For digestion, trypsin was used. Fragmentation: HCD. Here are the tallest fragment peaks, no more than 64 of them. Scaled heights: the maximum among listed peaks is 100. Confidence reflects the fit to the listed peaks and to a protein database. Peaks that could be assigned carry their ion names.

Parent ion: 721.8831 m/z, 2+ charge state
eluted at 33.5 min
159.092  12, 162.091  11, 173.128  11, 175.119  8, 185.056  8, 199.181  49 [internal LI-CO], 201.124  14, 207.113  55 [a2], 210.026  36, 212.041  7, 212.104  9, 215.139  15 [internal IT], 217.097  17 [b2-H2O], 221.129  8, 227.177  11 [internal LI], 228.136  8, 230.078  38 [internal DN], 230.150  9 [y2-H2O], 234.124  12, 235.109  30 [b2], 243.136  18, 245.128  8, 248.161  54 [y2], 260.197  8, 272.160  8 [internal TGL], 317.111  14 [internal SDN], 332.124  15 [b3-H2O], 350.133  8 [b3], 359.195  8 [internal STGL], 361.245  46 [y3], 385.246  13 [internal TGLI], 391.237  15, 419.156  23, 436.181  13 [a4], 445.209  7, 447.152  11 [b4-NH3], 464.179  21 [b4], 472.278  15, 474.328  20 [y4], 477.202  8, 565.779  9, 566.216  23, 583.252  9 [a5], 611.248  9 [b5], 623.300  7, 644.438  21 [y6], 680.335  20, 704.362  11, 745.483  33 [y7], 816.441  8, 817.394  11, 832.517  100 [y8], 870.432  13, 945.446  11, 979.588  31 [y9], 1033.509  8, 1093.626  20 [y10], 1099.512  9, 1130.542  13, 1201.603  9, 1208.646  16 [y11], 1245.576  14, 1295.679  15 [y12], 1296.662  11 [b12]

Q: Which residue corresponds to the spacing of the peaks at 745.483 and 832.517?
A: It works out to 87.034, which fits serine (S) (residue mass 87.032).

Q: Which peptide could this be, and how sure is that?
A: FSDNFSTGLIITK 99%

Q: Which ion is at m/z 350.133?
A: For m/z 350.133, the assignment is b3: the first 3 residues (FSD), charge 1+.

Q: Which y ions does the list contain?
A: y2, y3, y4, y6, y7, y8, y9, y10, y11 and y12.

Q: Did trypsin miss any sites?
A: There are none.